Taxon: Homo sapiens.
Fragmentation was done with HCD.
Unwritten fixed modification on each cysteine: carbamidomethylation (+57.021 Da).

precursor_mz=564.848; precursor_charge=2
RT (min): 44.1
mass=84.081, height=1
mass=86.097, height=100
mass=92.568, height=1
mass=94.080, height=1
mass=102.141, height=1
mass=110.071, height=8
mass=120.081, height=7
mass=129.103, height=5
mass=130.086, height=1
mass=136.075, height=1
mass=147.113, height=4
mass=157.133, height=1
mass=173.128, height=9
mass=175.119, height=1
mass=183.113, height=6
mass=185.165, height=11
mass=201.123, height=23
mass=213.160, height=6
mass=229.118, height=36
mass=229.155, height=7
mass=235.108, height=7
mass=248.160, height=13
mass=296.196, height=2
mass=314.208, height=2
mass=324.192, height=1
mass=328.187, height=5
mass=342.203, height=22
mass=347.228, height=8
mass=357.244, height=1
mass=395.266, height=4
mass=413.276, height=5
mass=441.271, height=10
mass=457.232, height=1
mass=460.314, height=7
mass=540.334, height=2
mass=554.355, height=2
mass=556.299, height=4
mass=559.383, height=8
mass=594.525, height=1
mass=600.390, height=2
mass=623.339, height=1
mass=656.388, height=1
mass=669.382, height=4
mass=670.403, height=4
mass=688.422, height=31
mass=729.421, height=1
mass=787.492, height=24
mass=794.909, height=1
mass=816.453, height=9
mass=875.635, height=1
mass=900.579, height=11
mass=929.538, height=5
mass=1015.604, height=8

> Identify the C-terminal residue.
Lysine, symbol K.

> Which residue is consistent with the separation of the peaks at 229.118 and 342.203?
Measured gap 113.085 versus residue mass 113.084: a match to leucine or isoleucine (L/I).

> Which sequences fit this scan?
LDLVEVLVTK
Estimated confidence: very high, 99%

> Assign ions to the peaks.
L/I immonium = 86.097, b2 = 229.118, y6 = 688.422, y7 = 787.492, a2 = 201.123, b3 = 342.203, y2 = 248.160, LV-CO internal = 185.165, y8 = 900.579, b4 = 441.271, y3 = 347.228, y9 = 1015.604, y5 = 559.383, y4 = 460.314, LV internal = 213.160, a4 = 413.276, y1-H2O = 129.103, DLV internal = 328.187, y1 = 147.113, b6 = 669.382, a3 = 314.208, K-NH3 immonium = 84.081, b3-H2O = 324.192, DLVE internal = 457.232, y1-NH3 = 130.086

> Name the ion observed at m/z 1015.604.
m/z 1015.604 = y9; the last 9 residues (DLVEVLVTK), charge 1+.

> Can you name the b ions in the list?
b2, b3, b4 and b6.